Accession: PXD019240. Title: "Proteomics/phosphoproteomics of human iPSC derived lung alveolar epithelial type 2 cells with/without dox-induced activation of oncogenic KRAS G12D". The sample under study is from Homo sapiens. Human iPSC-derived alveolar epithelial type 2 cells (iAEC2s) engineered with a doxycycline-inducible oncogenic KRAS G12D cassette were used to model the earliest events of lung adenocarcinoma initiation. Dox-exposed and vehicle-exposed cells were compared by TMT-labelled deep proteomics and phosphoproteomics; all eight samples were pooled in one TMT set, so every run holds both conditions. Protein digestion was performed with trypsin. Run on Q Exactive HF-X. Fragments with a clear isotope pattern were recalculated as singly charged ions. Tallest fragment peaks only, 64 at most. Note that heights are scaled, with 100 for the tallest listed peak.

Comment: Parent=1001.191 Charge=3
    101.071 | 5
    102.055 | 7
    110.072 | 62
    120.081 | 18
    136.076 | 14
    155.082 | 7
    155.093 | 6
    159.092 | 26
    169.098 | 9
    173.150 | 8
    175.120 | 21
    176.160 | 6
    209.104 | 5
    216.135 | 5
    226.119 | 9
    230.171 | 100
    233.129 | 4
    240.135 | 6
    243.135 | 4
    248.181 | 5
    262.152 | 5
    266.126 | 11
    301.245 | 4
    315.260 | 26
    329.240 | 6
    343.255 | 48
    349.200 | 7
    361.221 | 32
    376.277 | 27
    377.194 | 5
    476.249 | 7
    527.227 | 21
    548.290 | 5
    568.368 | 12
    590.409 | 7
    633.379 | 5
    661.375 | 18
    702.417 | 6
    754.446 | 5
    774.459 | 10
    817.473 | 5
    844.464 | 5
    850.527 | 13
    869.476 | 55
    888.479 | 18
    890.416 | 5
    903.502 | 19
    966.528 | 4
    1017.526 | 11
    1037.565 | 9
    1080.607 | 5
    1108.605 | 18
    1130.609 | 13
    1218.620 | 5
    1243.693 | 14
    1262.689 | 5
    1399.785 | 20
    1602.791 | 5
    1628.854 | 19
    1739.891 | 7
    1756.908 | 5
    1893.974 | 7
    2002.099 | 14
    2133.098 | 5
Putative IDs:
  (tmt)-LPGAWDPAAHQGGN(deam)GVLLEGELIDVSR: 0.98
PTMs: a TMT 6/10/11-plex tag on the N-terminus and deamidation on N14
Chemical formula: C130[13C]4H210N35[15N]O42
Calculated monoisotopic mass: 3000.5508 Da
Matched intensity: 74%
Source protein: Arpin (ARPIN, Q7Z6K5)
Location: 20-46
Order taken from the database: P2-A4, G12-N14, G15-V16, G20-E21
Matched peaks:
101.071,imm Q
102.055,imm E
110.072,imm H
155.082,PG internal
159.092,imm W
169.098,PA internal
175.120,y1
209.104,AH internal
226.119,PGA internal
230.171,cleaved tag
240.135,PAA internal
243.135,LE internal
262.152,y2
266.126,HQ internal
315.260,a1
343.255,b1
361.221,y3
377.194,PAAH internal
476.249,y4
527.227,PGAWD internal
568.368,b4
702.417,y6
754.446,b5
869.476,b6
888.479,y8
966.528,b7
1017.526,y9
1037.565,b8
1080.607,a9
1108.605,b9
1130.609,y10
1243.693,y11
1399.785,y13
1602.791,b14
1628.854,y16
1739.891,y17-NH3
1756.908,y17
1893.974,y18
2133.098,y21